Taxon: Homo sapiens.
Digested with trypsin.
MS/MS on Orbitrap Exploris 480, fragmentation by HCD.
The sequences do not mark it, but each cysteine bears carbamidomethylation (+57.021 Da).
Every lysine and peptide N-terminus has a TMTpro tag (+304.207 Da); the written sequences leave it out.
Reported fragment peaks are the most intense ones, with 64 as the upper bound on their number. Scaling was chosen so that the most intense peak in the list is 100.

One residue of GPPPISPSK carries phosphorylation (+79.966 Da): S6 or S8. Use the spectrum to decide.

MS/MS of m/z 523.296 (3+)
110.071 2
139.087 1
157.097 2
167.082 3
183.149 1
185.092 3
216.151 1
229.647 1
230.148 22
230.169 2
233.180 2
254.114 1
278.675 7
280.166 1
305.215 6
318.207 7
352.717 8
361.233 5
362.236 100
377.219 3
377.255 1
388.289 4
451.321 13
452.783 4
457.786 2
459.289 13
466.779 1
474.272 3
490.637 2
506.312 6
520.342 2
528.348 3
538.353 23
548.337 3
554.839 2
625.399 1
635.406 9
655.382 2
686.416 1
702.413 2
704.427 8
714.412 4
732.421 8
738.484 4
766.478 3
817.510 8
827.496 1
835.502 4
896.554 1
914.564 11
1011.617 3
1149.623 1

A fit to y3^2+ at 318.207, y2 at 538.353 and y3 at 635.406 is obtained with S6 and not with S8. Site: S6. Peptide: GPPPIS(+79.97)PSK.

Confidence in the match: secure
Peaks accounted for: 157.097 -> int. PS-CO, 167.082 -> int. PS-H2O, 185.092 -> int. PS, 305.215 -> cleaved tag, 318.207 -> y3^2+, 352.717 -> y4-H3PO4^2+, 362.236 -> b1, 451.321 -> y1, 457.786 -> y6-H3PO4^2+, 459.289 -> b2, 490.637 -> p-H3PO4^3+, 506.312 -> y7-H3PO4^2+, 520.342 -> y2-H2O, 528.348 -> a3, 538.353 -> y2, 554.839 -> y8-H3PO4^2+, 635.406 -> y3, 704.427 -> y4-H3PO4, 738.484 -> a5, 766.478 -> b5, 817.510 -> y5-H3PO4, 835.502 -> b6-H3PO4, 914.564 -> y6-H3PO4, 1011.617 -> y7-H3PO4